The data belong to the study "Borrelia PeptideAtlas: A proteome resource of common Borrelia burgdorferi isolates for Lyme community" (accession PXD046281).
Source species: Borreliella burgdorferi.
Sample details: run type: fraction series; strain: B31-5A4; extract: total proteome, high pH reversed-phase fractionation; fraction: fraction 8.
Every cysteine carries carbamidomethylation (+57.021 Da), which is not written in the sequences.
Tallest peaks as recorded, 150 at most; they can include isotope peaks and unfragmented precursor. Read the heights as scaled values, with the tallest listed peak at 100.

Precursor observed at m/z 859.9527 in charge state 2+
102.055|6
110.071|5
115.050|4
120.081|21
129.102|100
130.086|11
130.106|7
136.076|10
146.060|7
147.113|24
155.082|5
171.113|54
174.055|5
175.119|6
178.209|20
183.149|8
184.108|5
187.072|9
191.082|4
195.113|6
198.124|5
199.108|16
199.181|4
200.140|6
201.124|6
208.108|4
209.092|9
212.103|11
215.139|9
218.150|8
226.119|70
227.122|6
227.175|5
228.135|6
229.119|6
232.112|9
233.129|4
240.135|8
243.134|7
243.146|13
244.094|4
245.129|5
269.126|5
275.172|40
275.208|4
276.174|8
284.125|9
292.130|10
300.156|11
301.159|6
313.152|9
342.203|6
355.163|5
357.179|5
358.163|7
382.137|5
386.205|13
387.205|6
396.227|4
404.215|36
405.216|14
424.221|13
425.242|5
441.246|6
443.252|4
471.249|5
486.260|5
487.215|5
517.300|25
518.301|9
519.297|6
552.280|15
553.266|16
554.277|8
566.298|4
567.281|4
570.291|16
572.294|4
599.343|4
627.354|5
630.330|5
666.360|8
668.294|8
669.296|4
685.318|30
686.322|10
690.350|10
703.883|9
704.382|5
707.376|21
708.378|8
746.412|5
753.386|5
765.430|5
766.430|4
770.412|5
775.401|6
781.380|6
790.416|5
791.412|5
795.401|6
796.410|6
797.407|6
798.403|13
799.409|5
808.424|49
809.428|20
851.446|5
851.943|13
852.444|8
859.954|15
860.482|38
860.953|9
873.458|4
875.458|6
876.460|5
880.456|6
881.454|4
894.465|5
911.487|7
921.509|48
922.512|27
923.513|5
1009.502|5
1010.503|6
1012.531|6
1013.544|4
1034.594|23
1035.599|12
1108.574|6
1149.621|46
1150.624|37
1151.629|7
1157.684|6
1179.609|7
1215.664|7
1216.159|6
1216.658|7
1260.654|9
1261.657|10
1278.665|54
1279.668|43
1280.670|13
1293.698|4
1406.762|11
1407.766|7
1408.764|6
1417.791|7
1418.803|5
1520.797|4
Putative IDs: unassigned
Precursor neutral mass: 1717.891 Da